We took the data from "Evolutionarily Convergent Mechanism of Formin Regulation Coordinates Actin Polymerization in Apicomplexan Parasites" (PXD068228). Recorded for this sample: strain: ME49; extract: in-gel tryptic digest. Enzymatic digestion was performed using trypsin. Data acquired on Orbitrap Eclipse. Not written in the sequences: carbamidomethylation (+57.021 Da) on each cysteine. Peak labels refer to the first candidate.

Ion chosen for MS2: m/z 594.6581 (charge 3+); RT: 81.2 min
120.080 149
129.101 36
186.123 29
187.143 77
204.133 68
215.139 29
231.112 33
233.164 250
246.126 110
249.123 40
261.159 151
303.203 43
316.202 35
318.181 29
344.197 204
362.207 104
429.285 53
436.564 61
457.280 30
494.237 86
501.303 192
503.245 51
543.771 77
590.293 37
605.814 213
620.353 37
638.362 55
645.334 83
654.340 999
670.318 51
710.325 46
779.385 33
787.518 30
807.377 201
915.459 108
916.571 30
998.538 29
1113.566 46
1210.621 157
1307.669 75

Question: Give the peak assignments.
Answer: 654.34: y12++, 233.16: a2, 605.81: y11++, 344.20: b3-H2O, 501.30: y5, 1210.62: y11, 261.16: b2, 120.08: imm. F, 362.21: b3, 645.33: y12-H2O++, 187.14: int. TL-CO, 1307.67: y12, 204.13: y2, 638.36: y6, 670.32: int. PPDFNV, 1113.57: y10, 710.33: int. PDFNVH, 303.20: y3, 249.12: int. FT, 620.35: y6-H2O, 129.10: y1-H2O, 231.11: int. FT-H2O, 457.28: b4-H2O, 215.14: int. TL, 186.12: y2-H2O, 998.54: y9

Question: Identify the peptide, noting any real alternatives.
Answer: IFTLPPDFNVHPTVGK
Chance of being right: 99%
Other possibilities: none